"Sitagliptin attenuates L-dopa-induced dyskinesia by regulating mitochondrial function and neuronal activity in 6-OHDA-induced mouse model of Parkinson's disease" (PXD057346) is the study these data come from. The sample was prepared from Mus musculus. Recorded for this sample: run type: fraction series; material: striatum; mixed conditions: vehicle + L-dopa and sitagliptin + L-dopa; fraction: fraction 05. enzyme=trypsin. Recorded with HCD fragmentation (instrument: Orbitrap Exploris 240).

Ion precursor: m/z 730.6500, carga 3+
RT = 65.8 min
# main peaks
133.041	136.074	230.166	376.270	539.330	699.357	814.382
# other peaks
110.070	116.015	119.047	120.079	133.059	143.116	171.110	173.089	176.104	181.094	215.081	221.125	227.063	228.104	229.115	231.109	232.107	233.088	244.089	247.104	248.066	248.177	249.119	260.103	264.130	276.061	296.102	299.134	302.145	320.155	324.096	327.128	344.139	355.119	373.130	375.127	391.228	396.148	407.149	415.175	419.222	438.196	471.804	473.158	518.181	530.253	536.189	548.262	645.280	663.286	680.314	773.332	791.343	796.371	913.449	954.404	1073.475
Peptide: FTAVEDQYYC[Carbamidomethyl]VDC[Carbamidomethyl]YK[TMT6plex]
Posterior probability: 99%
Formula: C95[13C]4H141N20[15N]O31S2
Calculated mass: 2188.9648 Da
Mass error: -16.7 ppm
Cleavages seen: 13 of 14
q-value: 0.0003
From protein: Four and a half LIM domains protein 1 (Fhl1, P97447)
Order not shown by the fragments: F1-T2
Marked peaks:
120.079	F immonium
133.041	C(cam) immonium
136.074	Y immonium
143.116	int AV-CO
171.110	int AV
173.089	int TA
221.125	a2
229.115	int VE
230.166	intact tag
231.109	b2-H2O
232.107	int C[Carbamidomethyl]V-CO
244.089	int DQ
248.066	int DC[Carbamidomethyl]-CO
249.119	b2
260.103	int C[Carbamidomethyl]V
276.061	int DC[Carbamidomethyl]
296.102	int YC[Carbamidomethyl]-CO
299.134	int YY-CO
302.145	b3-H2O
320.155	b3
324.096	int YC[Carbamidomethyl]
327.128	int YY
344.139	int VED
355.119	int EDQ-H2O
373.130	int EDQ
375.127	int C[Carbamidomethyl]VD
376.270	y1
391.228	a4
407.149	int DQY
415.175	int AVED
419.222	b4
530.253	b5-H2O
536.189	int EDQY
539.330	y2
548.262	b5
645.280	b6-H2O
663.286	b6
699.357	y3
773.332	b7-H2O
791.343	b7
796.371	y4-H2O
814.382	y4
913.449	y5
954.404	b8
1073.475	y6